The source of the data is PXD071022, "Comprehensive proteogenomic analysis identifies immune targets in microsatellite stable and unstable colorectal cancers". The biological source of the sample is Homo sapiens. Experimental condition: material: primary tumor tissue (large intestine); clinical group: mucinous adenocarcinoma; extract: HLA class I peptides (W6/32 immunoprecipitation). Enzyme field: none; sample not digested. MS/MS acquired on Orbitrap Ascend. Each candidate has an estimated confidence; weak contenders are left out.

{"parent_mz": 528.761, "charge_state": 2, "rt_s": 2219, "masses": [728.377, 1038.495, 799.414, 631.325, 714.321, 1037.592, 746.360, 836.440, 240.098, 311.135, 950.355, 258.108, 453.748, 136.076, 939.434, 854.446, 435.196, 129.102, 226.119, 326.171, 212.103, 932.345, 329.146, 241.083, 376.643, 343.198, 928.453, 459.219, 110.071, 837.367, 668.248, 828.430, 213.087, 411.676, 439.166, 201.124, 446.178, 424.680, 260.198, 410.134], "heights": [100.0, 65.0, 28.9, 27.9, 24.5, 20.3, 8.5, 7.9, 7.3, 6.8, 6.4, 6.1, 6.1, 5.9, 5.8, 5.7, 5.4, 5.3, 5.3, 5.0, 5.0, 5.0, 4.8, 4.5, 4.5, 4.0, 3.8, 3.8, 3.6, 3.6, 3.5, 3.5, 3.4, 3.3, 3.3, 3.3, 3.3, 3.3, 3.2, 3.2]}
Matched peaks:
mz,ion
631.325,y5
728.377,y6 +P
799.414,y7 +A
928.453,y8 +E
258.108,b2 +QE
329.146,b3 +A
240.098,b2-18
241.083,b2-17
311.135,b3-18
Interpretation: QEAPPVREM
How sure: confident, 99%
Lower-ranked matches: none
Formula: C44H73N13O15S | Intensity explained: 44% | Bond coverage: 4 of 8 | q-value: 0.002 | Protein match: Leucine-rich repeat-containing protein 27 (LRRC27, Q9C0I9) | Location: 184-192 | Taxon: Homo sapiens | Observed mass: 1055.507 Da | Order not fixed by the main ion series: P5-M9